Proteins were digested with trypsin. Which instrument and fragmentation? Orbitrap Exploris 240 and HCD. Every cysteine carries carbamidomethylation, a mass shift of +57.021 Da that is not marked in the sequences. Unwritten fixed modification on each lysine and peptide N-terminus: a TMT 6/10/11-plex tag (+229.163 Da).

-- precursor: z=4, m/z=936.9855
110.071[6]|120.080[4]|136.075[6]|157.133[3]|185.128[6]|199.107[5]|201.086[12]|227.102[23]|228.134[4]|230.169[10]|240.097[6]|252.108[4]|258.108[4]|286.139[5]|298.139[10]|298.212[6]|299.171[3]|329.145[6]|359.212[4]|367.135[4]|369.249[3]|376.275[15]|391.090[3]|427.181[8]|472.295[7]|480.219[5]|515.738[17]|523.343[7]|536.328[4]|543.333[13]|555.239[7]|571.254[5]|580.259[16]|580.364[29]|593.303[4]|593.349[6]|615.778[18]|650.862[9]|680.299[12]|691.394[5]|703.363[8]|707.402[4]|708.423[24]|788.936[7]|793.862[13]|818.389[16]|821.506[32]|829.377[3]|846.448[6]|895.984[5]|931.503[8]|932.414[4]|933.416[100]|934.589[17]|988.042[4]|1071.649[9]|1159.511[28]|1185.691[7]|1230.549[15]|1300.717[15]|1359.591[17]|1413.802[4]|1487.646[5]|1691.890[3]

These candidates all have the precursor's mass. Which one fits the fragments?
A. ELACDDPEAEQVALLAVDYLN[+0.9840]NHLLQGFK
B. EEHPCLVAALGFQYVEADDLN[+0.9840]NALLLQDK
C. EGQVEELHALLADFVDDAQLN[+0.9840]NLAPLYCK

A, that is, ELACDDPEAEQVALLAVDYLN[+0.9840]NHLLQGFK. Matched b and y ions: 30 for A, 2 for B and 2 for C.

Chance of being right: 98%
Peak labels:
- immonium H, 110.071
- immonium F, 120.080
- immonium Y, 136.075
- int LA-CO, 157.133
- int LA, 185.128
- int PE-CO, 199.107
- int EA, 201.086
- int PE, 227.102
- int QV, 228.134
- tag ion, 230.169
- int EQ-H2O, 240.097
- int NH, 252.108
- int EQ, 258.108
- int AVD, 286.139
- int PEA, 298.139
- int ALL, 298.212
- int QVA, 299.171
- int AEQ, 329.145
- b1, 359.212
- int N[+0.9840]NH, 367.135
- int ALLA, 369.249
- y1, 376.275
- int CDD, 391.090
- int PEAE, 427.181
- b2, 472.295
- int LN[+0.9840]NH, 480.219
- y2, 523.343
- y7^2+, 536.328
- b3, 543.333
- int PEAEQ, 555.239
- y3, 580.364
- y8^2+, 593.349
- y9^2+, 650.862
- y4-NH3, 691.394
- b4, 703.363
- y10^2+, 707.402
- y4, 708.423
- y11^2+, 788.936
- b5, 818.389
- y5, 821.506
- y12^2+, 846.448
- y13^2+, 895.984
- y14^2+, 931.503
- b6, 933.416
- y6, 934.589
- y15^2+, 988.042
- y7, 1071.649
- b8, 1159.511
- y8, 1185.691
- b9, 1230.549
- y9, 1300.717
- b10, 1359.591
- y10, 1413.802
- b11, 1487.646
- y12, 1691.890